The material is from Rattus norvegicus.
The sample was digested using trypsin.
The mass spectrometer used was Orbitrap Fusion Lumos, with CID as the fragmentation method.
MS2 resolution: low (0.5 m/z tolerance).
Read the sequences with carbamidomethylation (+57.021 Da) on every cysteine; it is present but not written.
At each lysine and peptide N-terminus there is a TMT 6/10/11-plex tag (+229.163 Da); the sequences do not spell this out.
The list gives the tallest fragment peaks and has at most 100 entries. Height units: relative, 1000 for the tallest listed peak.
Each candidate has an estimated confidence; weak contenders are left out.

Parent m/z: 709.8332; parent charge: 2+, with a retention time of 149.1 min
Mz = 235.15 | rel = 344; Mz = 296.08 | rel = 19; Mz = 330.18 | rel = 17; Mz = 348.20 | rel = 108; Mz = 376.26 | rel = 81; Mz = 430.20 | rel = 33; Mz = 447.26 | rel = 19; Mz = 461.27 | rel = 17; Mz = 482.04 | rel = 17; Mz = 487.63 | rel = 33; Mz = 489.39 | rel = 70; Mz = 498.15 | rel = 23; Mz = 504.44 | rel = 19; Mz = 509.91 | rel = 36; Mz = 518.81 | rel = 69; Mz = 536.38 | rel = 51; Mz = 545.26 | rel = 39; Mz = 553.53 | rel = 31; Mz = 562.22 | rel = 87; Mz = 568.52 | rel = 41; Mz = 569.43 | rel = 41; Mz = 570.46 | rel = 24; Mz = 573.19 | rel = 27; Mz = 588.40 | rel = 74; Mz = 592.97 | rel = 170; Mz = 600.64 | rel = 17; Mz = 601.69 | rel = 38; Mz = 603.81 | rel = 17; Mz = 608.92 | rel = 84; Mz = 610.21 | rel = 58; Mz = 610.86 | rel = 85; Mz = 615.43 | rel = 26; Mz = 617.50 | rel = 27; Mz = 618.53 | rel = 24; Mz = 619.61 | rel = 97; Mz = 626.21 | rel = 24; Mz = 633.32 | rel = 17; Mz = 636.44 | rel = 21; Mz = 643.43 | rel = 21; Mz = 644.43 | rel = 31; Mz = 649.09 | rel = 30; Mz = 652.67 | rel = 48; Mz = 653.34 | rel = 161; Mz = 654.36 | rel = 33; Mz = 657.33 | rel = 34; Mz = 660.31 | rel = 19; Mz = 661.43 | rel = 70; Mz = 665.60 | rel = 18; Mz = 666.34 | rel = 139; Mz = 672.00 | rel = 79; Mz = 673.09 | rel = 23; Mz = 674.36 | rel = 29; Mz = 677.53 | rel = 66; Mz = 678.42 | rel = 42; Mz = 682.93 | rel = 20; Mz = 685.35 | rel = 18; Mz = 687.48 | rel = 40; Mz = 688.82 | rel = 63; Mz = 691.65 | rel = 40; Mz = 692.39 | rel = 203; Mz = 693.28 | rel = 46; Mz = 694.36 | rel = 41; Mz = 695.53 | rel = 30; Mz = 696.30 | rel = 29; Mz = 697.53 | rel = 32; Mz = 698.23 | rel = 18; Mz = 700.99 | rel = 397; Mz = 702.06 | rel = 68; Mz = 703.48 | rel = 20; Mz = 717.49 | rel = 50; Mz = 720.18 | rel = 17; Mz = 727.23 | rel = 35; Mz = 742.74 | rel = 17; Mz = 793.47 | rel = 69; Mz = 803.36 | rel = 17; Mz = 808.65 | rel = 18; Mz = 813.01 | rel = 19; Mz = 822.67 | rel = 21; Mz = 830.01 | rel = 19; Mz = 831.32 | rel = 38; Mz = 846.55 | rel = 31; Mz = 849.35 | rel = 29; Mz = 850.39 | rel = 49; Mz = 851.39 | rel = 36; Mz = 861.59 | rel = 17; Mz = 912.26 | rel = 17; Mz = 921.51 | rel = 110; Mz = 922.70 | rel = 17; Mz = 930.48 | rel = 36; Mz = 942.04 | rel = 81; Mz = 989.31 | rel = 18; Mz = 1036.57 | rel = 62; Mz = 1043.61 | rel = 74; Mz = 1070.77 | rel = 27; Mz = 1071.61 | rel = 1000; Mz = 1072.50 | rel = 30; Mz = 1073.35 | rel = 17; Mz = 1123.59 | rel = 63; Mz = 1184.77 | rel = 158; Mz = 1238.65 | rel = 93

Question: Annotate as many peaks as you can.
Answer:
700.99 p-H2O++
692.39 b4
921.51 b6
793.47 b5
1123.59 b8
1036.57 b7
693.28 b4 isotope
545.26 b3
727.23 y6
430.20 b2
674.36 b4-H2O
626.21 y5
498.15 y4
922.70 b6 isotope

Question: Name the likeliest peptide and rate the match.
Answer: TVDFTQDSNY, probability 99%

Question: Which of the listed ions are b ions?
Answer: b2, b3, b4, b5, b6, b7 and b8.